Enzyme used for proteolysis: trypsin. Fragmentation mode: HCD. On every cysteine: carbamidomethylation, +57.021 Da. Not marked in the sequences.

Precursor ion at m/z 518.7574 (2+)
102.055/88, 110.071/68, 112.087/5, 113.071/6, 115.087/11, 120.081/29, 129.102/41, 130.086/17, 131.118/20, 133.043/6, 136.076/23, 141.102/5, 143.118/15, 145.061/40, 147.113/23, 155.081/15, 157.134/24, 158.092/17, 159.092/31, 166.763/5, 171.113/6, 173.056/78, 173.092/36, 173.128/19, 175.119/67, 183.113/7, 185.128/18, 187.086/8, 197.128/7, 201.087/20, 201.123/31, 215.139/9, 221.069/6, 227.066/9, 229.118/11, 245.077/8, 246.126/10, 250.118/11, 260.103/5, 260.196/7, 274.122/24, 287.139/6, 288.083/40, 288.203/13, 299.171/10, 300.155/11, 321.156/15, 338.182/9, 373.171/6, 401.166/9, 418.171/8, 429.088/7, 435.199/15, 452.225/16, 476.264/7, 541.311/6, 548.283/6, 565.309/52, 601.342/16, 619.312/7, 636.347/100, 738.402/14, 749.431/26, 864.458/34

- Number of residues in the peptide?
  Number of residues: 8.

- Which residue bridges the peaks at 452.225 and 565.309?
  The interval measures 113.084 and matches leucine or isoleucine (L/I), residue mass 113.084.

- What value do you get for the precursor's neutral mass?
  1035.500 Da; that is (m/z − 1.00728) times 2.

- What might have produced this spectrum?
  (carb)-EDIALNYR 99%

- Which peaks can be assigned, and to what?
    175.119 y1
  338.182 y2
  452.225 y3
  565.309 y4
  636.347 y5
  749.431 y6
  864.458 y7
  173.056 b1
  288.083 b2
  401.166 b3
  158.092 y1-NH3
  321.156 y2-NH3
  435.199 y3-NH3
  548.283 y4-NH3
  145.061 a1
  373.171 a3
  157.134 internal-IA-CO
  185.128 internal-IA
  201.123 internal-DI-CO
  229.118 internal-DI
  299.171 internal-ALN
  300.155 internal-DIA
  102.055 imm. E
  112.087 imm. R-NH3
  136.076 imm. Y

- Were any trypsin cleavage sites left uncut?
  It has none.

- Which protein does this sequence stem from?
  Neutrophil cytosol factor 4 (NCF4, Q15080), residues 281 to 288.

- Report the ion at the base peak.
  You are looking at y5 at m/z 636.347, which corresponds to the last 5 residues (ALNYR), charge 1+.

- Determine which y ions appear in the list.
  y1, y2, y3, y4, y5, y6 and y7.